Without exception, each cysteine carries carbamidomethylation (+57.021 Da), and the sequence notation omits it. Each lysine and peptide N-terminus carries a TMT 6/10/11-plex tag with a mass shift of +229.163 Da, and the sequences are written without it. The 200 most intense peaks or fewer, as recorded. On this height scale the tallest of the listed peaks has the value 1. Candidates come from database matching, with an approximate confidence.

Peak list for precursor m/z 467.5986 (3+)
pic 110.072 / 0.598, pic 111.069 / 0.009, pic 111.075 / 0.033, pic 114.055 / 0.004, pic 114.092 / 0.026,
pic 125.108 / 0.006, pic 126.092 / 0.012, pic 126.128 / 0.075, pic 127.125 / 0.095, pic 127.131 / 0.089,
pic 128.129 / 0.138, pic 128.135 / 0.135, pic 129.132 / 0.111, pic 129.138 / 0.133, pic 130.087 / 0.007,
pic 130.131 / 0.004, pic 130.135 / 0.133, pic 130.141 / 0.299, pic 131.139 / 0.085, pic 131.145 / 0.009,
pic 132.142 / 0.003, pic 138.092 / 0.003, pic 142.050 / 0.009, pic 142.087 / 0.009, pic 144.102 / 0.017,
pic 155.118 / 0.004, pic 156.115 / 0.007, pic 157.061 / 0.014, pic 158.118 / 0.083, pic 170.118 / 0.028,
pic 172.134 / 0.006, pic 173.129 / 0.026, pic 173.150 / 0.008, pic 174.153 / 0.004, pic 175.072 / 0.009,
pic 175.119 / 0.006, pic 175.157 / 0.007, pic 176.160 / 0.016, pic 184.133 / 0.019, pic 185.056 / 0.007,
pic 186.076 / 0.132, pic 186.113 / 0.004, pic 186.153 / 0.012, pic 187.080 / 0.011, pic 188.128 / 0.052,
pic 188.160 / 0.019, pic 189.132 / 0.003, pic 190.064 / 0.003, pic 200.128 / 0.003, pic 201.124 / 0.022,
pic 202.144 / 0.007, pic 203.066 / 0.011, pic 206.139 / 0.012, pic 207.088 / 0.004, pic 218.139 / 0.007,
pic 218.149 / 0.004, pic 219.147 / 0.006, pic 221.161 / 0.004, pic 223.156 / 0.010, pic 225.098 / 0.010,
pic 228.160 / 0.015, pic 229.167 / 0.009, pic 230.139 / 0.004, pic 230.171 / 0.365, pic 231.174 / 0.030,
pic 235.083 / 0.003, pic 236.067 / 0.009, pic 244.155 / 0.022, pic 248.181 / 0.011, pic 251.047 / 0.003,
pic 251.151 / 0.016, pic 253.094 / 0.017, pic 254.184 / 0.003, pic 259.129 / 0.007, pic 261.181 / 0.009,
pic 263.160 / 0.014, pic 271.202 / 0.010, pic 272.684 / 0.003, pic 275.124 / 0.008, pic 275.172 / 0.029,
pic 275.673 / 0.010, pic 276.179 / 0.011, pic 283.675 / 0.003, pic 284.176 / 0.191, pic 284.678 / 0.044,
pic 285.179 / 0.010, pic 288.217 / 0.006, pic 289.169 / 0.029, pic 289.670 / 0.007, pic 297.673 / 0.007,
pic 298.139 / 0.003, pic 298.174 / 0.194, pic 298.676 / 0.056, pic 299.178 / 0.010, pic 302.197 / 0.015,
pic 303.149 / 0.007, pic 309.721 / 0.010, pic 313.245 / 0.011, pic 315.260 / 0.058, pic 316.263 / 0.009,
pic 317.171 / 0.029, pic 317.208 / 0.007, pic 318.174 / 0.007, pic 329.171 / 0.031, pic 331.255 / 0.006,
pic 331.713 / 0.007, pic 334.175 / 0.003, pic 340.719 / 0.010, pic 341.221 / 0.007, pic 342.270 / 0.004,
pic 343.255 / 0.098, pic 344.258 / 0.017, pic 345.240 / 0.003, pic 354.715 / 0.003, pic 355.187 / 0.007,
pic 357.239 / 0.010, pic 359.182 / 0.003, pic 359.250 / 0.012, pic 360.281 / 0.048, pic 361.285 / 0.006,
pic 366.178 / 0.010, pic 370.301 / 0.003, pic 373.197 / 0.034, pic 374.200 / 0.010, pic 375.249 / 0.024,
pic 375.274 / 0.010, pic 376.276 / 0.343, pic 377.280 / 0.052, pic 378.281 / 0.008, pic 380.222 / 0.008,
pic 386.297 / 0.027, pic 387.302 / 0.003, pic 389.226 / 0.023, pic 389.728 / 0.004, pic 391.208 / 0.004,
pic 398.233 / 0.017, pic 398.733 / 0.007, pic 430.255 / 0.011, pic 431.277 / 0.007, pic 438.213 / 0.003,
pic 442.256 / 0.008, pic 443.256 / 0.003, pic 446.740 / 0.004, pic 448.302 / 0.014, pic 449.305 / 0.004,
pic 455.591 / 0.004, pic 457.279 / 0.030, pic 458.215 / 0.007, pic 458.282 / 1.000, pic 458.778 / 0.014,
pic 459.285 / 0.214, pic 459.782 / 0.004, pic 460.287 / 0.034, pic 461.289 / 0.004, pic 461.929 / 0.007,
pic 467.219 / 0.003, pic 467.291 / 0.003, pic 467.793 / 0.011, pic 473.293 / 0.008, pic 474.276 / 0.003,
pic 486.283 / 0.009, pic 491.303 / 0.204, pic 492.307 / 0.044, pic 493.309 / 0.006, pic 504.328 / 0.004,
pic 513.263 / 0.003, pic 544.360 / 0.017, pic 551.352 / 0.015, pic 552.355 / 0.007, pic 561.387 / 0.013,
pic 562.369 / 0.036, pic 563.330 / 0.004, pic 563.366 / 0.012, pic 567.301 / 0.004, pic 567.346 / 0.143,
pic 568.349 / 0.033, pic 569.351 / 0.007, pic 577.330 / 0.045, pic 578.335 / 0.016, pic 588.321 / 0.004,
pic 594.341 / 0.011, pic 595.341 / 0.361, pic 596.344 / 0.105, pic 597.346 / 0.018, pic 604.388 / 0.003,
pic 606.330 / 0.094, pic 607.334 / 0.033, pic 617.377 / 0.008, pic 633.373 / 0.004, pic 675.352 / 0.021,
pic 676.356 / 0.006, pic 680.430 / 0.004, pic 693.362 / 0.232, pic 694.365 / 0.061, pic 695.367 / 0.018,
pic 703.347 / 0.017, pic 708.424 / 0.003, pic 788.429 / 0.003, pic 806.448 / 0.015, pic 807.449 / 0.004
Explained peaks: y1 376.276, y2 491.303, y3 606.330, y4 693.362, y5 806.448, b1 343.255, b2 458.282, b3 595.341, b3++ 298.174, b4 708.424, b4++ 354.715, b5++ 398.233, b7++ 513.263, y1-NH3 359.250, y2-H2O 473.293, y2-NH3 474.276, y3-H2O 588.321, y4-H2O 675.352, y5-H2O 788.429, b3-H2O 577.330, b3-H2O++ 289.169, b5-H2O++ 389.226, b6-H2O++ 446.740, a1 315.260, a3 567.346, a4 680.430, int LS-CO 173.129, int SD-CO 175.072, int SD-H2O 185.056, int LS 201.124, int SD 203.066, int HL-CO 223.156, int DH-CO 225.098, int HL 251.151, int DH 253.094, int DHL 366.178, imm(H) 110.072, cleaved tag 230.171, tag reporter 126.128, tag reporter 127.125, tag reporter 127.131, tag reporter 128.129, tag reporter 128.135, tag reporter 129.132, tag reporter 129.138, tag reporter 130.131, tag reporter 130.135, tag reporter 130.141, tag reporter 131.139, tag reporter 131.145, imm(H) 13C 111.075, tag reporter 13C 132.142, cleaved tag 13C 231.174, b3-H2O++ 13C 289.670, b3++ 13C 298.676, b3++ 13C2 299.178, a1 13C 316.263, b1 13C 344.258, y1 13C 377.280, y1 13C2 378.281, b5-H2O++ 13C 389.728, b5++ 13C 398.733, b2 13C 459.285, b2 13C2 460.287, b2 13C3 461.289, y2 13C 492.307, y2 13C2 493.309, a3 13C 568.349, a3 13C2 569.351, b3-H2O 13C 578.335, b3 13C 596.344, b3 13C2 597.346, y3 13C 607.334, y4-H2O 13C 676.356, y4 13C 694.365, y4 13C2 695.367, y5 13C 807.449
Putative peptide: IDHLSDDK (99%)
Modifications: only the fixed ones
Precursor error: +1.9 ppm
Bond coverage: 7 of 7
Protein's organism: Mus musculus
Termini: one end was not made by the enzyme
Residues the ladder does not order: none

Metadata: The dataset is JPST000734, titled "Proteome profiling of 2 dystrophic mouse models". The material is from Mus musculus. Sample details: strain: C57BL/6 background; material: tibialis anterior muscle; health: mixed: healthy and Duchenne muscular dystrophy models; time: 16 weeks of age; multiplexed genotypes: wild type, mdx, mdx52 (3 mice each); fraction: IEF fraction 40. Cleavage enzyme: trypsin. Acquired on Q Exactive with HCD.